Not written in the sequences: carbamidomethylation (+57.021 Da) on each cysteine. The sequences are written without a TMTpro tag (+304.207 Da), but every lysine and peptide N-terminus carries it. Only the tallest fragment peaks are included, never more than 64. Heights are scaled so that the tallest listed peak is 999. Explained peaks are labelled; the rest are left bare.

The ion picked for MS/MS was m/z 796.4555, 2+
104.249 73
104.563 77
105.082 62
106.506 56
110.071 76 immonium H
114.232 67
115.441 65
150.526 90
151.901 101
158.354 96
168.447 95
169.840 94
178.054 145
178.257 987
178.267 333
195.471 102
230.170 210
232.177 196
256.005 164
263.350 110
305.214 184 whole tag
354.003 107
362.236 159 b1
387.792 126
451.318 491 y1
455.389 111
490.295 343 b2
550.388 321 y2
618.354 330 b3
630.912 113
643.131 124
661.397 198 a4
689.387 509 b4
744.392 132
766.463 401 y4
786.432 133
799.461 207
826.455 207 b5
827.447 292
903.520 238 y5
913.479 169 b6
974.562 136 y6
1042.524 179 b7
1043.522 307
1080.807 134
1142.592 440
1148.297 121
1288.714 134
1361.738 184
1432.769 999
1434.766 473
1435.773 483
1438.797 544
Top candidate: GQQAHSEVK [confident, 99%]
Elemental formula: C56[13C]14H116N16[15N]4O21
Calculated monoisotopic mass: 1590.8975 Da
Matched intensity: 32%
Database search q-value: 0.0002

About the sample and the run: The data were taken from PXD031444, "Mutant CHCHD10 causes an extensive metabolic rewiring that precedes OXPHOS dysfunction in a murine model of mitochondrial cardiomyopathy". Material from Mus musculus was analysed. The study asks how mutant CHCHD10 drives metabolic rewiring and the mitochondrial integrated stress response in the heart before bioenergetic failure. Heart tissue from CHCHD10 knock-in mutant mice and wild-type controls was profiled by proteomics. Sample conditions: material: heart. Digestion protease: trypsin. Tandem mass spectra were obtained on Orbitrap Fusion Lumos by means of HCD fragmentation.